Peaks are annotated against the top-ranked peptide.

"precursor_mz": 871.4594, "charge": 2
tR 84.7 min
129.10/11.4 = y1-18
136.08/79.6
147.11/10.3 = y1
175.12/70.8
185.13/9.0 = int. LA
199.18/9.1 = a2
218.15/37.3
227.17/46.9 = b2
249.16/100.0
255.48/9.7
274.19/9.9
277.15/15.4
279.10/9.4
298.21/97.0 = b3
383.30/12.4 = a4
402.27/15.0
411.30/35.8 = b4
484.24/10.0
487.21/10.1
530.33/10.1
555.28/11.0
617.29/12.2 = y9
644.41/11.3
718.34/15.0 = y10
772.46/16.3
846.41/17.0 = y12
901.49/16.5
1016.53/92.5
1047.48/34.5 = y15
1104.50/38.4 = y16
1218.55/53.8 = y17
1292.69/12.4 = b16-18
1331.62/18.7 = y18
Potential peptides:
- LLALLNGGGSGATGGAGGGGGK, probable
Molecular formula: C72H124N24O26
Theoretical neutral mass: 1740.9119 Da
Matched intensity: 45%
Cleavages seen: 10 of 21
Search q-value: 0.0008
Protein match: Uncharacterized protein (CHLRE_06g288800v5, A0A2K3DQ54)
Residues: 299-320
Species: Chlamydomonas reinhardtii
Residues whose order the peaks leave open: G8-S10, G11-A12, G14-G21

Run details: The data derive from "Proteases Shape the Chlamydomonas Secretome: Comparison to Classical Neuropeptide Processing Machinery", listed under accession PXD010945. The sample comes from Chlamydomonas reinhardtii. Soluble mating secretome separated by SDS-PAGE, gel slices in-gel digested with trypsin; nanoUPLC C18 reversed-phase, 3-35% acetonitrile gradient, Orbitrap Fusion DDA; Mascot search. Experimental condition: material: soluble secretome of mating gametes; extract: SDS-PAGE gel slice, tryptic digest. Digest: trypsin. Mass spectrometer: Orbitrap Fusion.